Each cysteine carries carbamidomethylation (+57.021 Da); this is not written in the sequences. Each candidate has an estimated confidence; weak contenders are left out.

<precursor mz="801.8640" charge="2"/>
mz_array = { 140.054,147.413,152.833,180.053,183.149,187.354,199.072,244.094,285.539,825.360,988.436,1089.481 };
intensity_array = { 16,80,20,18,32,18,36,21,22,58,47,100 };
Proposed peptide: DTSPLTYAEM(+15.99)TETK [about even, 60%]
Explained peaks: 199.072 -> b2-H2O; 825.360 -> y7; 988.436 -> y8; 1089.481 -> y9

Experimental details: Organisms in this study: Spodoptera frugiperda and Trichoplusia ni. Sample conditions: strain: High Five; material: cells; extract: tryptic peptides, high pH reversed-phase prefractionated; method: MaxQuant Andromeda peak list, HCD FTMS. The protease used was trypsin. The software merged each recognised isotope cluster into one peak at charge 1.